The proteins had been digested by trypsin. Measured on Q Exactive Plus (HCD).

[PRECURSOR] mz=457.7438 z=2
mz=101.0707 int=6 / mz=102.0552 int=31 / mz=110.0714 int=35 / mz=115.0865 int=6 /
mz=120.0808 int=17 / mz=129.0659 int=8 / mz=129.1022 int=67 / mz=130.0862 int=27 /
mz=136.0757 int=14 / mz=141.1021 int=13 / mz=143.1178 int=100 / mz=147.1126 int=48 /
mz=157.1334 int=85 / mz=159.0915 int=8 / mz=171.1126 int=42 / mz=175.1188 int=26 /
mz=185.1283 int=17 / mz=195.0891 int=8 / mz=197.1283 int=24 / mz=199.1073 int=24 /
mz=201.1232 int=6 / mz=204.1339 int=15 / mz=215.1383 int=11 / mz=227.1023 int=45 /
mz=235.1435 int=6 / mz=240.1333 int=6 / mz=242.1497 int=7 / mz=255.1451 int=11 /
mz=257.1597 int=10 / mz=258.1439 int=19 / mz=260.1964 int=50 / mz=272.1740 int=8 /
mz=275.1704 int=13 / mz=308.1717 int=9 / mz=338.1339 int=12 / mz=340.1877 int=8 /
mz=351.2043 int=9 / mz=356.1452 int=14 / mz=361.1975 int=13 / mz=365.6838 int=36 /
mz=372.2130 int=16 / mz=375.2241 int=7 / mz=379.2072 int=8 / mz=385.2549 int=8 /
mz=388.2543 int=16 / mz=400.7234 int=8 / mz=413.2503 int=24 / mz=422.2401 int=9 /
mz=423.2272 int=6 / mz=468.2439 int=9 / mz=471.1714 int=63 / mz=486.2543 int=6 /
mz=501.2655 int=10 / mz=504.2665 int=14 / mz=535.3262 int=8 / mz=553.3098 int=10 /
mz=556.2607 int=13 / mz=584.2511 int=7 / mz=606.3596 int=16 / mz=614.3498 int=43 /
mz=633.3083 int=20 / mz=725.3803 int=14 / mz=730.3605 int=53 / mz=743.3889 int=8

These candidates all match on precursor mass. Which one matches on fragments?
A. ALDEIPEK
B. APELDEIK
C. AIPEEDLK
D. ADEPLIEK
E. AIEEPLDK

The peptide is AIPEEDLK (C). How many b and y ions does each candidate match? 5 for A, 3 for B, 8 for C, 1 for D and 5 for E.

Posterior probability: 99%
Peak annotations: 102.0552 E immonium | 129.1022 y1-H2O | 130.0862 y1-NH3 | 147.1126 y1 | 157.1334 a2 | 185.1283 b2 | 260.1964 y2 | 338.1339 internal-PEE-H2O | 340.1877 internal-IPE | 356.1452 internal-PEE | 365.6838 y6^2+ | 375.2241 y3 | 471.1714 internal-PEED | 486.2543 y4-H2O | 504.2665 y4 | 584.2511 internal-PEEDL | 633.3083 y5 | 730.3605 y6